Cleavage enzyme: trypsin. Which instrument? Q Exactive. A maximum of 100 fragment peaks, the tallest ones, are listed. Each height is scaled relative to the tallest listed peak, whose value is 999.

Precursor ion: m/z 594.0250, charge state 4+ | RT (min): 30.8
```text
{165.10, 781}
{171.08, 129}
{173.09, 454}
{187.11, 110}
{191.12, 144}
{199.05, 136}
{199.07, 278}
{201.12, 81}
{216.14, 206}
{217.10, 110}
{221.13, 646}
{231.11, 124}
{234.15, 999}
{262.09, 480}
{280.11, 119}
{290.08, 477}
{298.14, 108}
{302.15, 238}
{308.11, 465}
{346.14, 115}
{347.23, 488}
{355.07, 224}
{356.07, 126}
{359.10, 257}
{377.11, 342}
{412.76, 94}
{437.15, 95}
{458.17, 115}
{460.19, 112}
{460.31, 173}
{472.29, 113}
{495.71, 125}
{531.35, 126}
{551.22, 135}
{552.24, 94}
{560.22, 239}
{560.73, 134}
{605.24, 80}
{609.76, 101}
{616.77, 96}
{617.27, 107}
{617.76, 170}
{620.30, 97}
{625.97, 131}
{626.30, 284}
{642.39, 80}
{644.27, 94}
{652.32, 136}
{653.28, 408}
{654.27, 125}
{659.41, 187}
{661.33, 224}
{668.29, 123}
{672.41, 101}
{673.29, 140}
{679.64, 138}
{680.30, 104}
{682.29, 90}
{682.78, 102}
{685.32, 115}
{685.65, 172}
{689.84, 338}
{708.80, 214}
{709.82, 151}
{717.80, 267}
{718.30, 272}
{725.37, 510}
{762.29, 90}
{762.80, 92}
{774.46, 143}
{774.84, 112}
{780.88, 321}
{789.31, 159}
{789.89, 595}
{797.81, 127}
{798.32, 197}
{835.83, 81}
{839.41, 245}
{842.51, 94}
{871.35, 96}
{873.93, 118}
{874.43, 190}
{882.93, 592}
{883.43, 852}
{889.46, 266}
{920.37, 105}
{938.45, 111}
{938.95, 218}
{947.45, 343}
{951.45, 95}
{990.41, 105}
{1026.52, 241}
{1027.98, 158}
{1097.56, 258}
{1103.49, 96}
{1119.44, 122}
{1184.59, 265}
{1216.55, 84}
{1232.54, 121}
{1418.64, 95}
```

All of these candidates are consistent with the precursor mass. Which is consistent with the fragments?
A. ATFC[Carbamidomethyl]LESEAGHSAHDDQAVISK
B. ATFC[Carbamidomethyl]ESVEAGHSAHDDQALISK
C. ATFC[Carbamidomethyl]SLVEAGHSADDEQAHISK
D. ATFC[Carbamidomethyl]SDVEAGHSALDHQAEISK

Answer: B
b and y ion matches: 5 for A, 18 for B, 6 for C and 5 for D.

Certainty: 99%
Fragment annotation: 234.15 = y2 | 347.23 = y3 | 460.31 = y4 | 531.35 = y5 | 659.41 = y6 | 889.46 = y8 | 1026.52 = y9 | 1097.56 = y10 | 1184.59 = y11 | 661.33 = y12(2+) | 689.84 = y13(2+) | 725.37 = y14(2+) | 789.89 = y15(2+) | 839.41 = y16(2+) | 882.93 = y17(2+) | 947.45 = y18(2+) | 685.32 = y19(3+) | 173.09 = b2 | 216.14 = y2-H2O | 642.39 = y6-NH3 | 652.32 = y12-H2O(2+) | 780.88 = y15-H2O(2+) | 873.93 = y17-H2O(2+) | 874.43 = y17-NH3(2+) | 938.45 = y18-H2O(2+) | 938.95 = y18-NH3(2+) | 302.15 = b3-H2O | 359.10 = internal C[Carbamidomethyl]ES-H2O | 377.11 = internal C[Carbamidomethyl]ES | 437.15 = internal FC[Carbamidomethyl]E | 685.65 = y19(3+) 13C | 883.43 = y17(2+) 13C